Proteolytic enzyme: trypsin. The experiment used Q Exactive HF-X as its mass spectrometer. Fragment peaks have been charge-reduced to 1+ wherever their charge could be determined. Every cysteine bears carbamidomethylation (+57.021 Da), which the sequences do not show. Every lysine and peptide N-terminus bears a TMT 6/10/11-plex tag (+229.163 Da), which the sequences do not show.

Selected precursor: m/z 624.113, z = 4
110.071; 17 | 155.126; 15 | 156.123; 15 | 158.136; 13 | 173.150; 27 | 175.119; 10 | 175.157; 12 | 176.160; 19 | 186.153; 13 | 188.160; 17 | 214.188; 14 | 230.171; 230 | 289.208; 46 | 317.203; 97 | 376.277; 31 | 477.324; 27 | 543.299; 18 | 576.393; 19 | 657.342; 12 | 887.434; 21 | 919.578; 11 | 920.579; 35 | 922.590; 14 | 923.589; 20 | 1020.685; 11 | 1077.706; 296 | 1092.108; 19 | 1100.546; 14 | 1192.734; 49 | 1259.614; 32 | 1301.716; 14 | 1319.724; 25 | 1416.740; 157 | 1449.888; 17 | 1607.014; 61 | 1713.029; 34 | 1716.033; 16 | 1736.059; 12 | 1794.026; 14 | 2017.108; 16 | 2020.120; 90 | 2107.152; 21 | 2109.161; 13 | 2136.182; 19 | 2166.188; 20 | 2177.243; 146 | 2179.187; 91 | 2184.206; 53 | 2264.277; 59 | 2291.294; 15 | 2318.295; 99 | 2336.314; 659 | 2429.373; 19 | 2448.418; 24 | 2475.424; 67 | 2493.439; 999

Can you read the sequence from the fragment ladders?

Precursor record: m/z 624.113 | charge 4+ | neutral mass 2492.423 Da.

Starting from water plus a proton (19.018), the y series reads from the C-terminus:
y1 376.277: +357.259 = K(+229.16)
y2 477.324: +101.047 = T
y3 576.393: +99.069 = V
y5 1020.685: +444.292 = a gap that fits K(+229.16) + S (order open)
y6 1077.706: +57.021 = G
y7 1192.734: +115.028 = D
y9 1607.014: +414.280 = a gap that fits G + K(+229.16) (order open)
y10 1736.059: +129.045 = E
y 2177.243: +441.184 = a gap, not read here
Step from the final y ion to the whole peptide (MH+): 316.19 = S with the terminal +229.16

b ladder as read from the N-terminus, with a proton (1.007) as the base:
b1 317.203: +316.196 = S with the terminal +229.16
b3 543.299: +226.096 = a gap that fits E + P (order open)
b4 657.342: +114.043 = N
b6 887.434: +230.092 = a gap that fits E + T, or M + V (order open)
b8 1301.716: +414.282 = a gap that fits G + K(+229.16) (order open)
b9 1416.740: +115.024 = D
b 2017.108: +600.368 = a gap, not read here
MH+ - H2O - last b ion: 458.31 = a gap that fits K(+229.16) + T (order open)

Joining the ladders at b 657.342 and y 1736.059: 101.04 = T

From these steps alone: S[gap 226.096]NTE[gap 414.282]DG[gap 444.292]VTK.

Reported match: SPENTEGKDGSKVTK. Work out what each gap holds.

PE weighs 226.095, for the gap of 226.096.
GK(+229.16) weighs 414.279, for the gap of 414.282.
SK(+229.16) weighs 444.290, for the gap of 444.292.
Calculated mass 2492.426 Da; observed 2492.423 Da.

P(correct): 99%
Matched peaks:
* 376.277 = y1
* 477.324 = y2
* 576.393 = y3
* 1020.685 = y5
* 1077.706 = y6
* 1192.734 = y7
* 1607.014 = y9
* 1736.059 = y10
* 2177.243 = y14
* 317.203 = b1
* 543.299 = b3
* 657.342 = b4
* 887.434 = b6
* 1301.716 = b8
* 1416.740 = b9
* 2017.108 = b13
* 289.208 = a1
* 2493.439 = p
* 230.171 = intact tag